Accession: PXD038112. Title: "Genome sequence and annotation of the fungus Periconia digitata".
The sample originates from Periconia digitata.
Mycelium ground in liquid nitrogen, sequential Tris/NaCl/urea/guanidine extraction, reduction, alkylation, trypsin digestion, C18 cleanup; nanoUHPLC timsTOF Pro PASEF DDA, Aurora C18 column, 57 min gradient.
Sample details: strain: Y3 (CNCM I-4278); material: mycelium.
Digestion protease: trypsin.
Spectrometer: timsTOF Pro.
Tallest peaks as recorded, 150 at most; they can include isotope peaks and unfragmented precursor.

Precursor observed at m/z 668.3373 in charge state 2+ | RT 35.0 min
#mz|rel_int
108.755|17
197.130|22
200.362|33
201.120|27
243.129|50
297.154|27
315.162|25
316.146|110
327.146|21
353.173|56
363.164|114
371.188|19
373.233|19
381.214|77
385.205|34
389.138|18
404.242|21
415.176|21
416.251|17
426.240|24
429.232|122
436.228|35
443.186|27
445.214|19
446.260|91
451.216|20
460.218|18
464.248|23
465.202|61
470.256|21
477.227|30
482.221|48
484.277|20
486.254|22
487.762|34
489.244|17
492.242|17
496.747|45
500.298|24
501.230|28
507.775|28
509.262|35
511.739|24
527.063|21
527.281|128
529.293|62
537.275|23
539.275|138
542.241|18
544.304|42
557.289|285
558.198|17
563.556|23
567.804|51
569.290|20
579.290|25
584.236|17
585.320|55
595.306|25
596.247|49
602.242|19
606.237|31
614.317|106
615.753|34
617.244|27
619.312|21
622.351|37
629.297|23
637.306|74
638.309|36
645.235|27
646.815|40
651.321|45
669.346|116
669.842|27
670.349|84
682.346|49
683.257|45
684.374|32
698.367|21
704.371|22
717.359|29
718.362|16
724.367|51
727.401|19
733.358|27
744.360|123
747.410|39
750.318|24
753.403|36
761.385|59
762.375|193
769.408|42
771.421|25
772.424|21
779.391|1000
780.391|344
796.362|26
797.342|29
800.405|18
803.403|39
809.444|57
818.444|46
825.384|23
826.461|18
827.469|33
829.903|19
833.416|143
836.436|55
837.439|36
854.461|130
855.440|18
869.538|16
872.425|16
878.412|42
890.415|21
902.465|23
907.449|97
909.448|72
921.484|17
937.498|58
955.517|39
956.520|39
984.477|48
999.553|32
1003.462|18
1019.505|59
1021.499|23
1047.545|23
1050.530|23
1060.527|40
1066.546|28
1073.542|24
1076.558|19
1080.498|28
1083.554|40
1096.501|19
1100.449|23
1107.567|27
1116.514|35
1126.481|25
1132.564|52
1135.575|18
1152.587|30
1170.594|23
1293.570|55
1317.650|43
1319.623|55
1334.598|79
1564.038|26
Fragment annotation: 482.22 = y4 | 595.31 = y5 +L | 682.35 = y6 +S | 779.39 = y7 +P | 907.45 = y8 +Q | 316.15 = b3 +SVE | 429.23 = b4 +L | 557.29 = b5 +Q | 854.46 = b8 +PSL | 955.52 = b9 +T | 1083.55 = b10 +Q | 1170.59 = b11 +S | 363.16 = y3-H2O | 465.20 = y4-NH3 | 761.39 = y7-H2O | 762.38 = y7-NH3 | 890.42 = y8-NH3 | 1132.56 = y10-NH3 | 539.28 = b5-H2O | 637.31 = b6-NH3 | 836.44 = b8-H2O | 937.50 = b9-H2O | 1066.55 = b10-NH3 | 1152.59 = b11-H2O | 529.29 = a5 | 826.46 = a8 | 371.19 = ELQ internal | 470.26 = VELQ internal | 527.28 = PSLTQ internal | 638.31 = b6-NH3 13C | 780.39 = y7 13C | 837.44 = b8-H2O 13C | 956.52 = b9 13C
Leading candidate: SVELQPSLTQSF 0.99
Modifications: none | Formula: C59H94N14O21 | Theoretical neutral mass: 1334.6718 Da | Bond coverage: 9 of 11 | Protein match: Uncharacterized protein (PDIGIT_LOCUS7225, A0A9W4UDG2) | Position in protein: 368-379 | Taxon: Periconia digitata | Peptide ends: one end was not made by the enzyme | Order not shown by the fragments: S1-E3